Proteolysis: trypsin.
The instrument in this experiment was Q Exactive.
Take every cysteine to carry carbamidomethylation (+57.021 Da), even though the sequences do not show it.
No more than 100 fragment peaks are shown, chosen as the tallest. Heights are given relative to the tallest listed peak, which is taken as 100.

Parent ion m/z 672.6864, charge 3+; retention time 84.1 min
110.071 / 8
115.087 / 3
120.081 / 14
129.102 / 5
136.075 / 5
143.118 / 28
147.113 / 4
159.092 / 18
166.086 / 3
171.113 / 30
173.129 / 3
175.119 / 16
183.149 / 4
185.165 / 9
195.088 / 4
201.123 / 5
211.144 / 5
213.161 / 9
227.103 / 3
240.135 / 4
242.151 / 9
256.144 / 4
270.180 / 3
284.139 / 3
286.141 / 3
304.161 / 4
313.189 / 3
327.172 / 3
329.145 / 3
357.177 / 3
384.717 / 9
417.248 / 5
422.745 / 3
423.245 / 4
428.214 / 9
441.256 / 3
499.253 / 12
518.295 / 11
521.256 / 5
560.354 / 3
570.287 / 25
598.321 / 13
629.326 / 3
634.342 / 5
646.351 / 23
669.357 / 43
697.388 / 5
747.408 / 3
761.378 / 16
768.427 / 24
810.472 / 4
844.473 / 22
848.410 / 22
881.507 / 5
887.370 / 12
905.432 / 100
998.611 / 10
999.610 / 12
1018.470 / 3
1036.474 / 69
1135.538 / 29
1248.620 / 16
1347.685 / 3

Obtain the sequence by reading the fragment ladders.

Precursor (3+) at m/z 672.6864: neutral mass 2015.037 Da.

y series, reading in from the C-terminus, initial value water plus a proton (19.018):
y1 175.119: +156.101 = R
y2 304.161: +129.042 = E
y3 417.248: +113.087 = L/I
y4 518.295: +101.047 = T
y5 646.351: +128.056 = Q
y6 761.378: +115.027 = D
y7 848.410: +87.032 = S
y8 905.432: +57.022 = G
y9 1036.474: +131.042 = M
y10 1135.538: +99.064 = V
y11 1248.620: +113.082 = L/I
y12 1347.685: +99.065 = V
Taking the last y ion from MH+ leaves 668.36 = an unresolved gap

Here is the b series, read from the N-terminus and starting from a proton (1.007):
b2 171.113: +170.106 = maybe A + V, or G + L/I; order not shown
b3 242.151: +71.038 = A
b4 313.189: +71.038 = A
b? 499.253: +186.064 = maybe W, or A + D, or E + G; order not shown
b? 570.287: +71.034 = A
b? 669.357: +99.070 = V
b? 768.427: +99.070 = V
b? 881.507: +113.080 = L/I

The steps fix <170.106>AA<186.064>AVVLVMGSDQTLER, where a mass stands for residues that they leave open. Each L may be isoleucine.

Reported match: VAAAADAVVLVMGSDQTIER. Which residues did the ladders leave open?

Gap 170.106 -> VA (170.106)
Gap 186.064 -> AD (186.064)
Peptide mass: 2015.036 Da (calculated).

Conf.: very strong
Identified fragments:
  143.118 a2
  171.113 b2
  175.119 y1
  185.165 internal VL-28
  213.161 internal VL
  242.151 b3
  270.180 internal AVV
  286.141 internal DAV
  304.161 y2
  313.189 b4
  329.145 internal AAAD
  357.177 internal ADAV
  417.248 y3
  499.253 b6
  518.295 y4
  570.287 b7
  629.326 y5-17
  646.351 y5
  669.357 b8
  761.378 y6
  768.427 b9
  848.410 y7
  881.507 b10
  905.432 y8
  1018.470 y9-18
  1036.474 y9
  1135.538 y10
  1248.620 y11
  1347.685 y12